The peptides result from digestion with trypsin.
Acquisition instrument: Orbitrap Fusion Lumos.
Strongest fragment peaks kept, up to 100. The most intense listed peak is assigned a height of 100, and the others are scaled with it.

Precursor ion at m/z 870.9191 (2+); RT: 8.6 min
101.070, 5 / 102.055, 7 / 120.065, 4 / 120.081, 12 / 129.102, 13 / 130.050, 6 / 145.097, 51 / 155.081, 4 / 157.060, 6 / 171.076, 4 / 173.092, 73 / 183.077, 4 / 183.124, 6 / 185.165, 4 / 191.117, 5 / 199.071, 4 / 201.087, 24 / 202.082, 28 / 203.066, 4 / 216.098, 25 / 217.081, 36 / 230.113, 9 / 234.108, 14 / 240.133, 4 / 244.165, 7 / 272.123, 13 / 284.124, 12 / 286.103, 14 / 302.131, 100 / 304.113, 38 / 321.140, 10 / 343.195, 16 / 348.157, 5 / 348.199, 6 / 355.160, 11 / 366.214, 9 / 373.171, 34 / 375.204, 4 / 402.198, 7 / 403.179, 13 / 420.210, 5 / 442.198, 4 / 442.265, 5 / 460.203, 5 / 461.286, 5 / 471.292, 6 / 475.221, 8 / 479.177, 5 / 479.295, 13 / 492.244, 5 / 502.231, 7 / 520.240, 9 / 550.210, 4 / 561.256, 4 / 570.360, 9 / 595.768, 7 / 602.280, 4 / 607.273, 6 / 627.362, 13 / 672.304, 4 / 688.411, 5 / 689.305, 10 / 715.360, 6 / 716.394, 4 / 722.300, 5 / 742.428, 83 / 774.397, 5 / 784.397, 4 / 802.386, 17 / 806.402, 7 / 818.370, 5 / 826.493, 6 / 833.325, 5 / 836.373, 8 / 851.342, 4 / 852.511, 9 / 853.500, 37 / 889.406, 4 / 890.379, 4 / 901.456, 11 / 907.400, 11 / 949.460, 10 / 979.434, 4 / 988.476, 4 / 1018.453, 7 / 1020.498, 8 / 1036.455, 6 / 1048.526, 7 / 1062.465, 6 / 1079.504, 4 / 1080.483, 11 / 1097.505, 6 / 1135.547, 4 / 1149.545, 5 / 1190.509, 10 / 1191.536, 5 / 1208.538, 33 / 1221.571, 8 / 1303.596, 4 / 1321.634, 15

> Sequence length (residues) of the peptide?
Its length is 16 residues.

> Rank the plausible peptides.
#1 TAEAFSDEKTQIVSNT (confidence 0.99)

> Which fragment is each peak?
302.13: b(3)
173.09: b(2)
145.10: a(2)
304.11: y(3)-NH3
217.08: y(2)-NH3
373.17: b(4)
1208.54: b(11)
202.08: int(SN)
216.10: y(2)-H2O
201.09: int(AE)
802.39: b(15)-H2O++
343.20: int(TQI)
1321.63: b(12)
234.11: y(2)
272.12: int(AEA)
403.18: y(4)-NH3
120.08: immonium F
284.12: b(3)-H2O
355.16: b(4)-H2O
1080.48: b(10)
321.14: y(3)
230.11: int(TQ)
520.24: b(5)
402.20: y(4)-H2O
595.77: b(11)-H2O++
502.23: b(5)-H2O
102.06: y(1)-H2O
607.27: b(6)
1062.47: b(10)-H2O
471.29: int(KTQI)
442.27: int(TQIV)
722.30: b(7)
101.07: immonium Q
479.18: int(FSDE)
833.33: b(8)-H2O
492.24: a(5)
460.20: int(SDEK)
420.21: y(4)
348.16: int(EAF)
851.34: b(8)
203.07: int(SD)
120.07: y(1)
183.08: int(AE-H2O)
155.08: b(2)-H2O
979.43: b(9)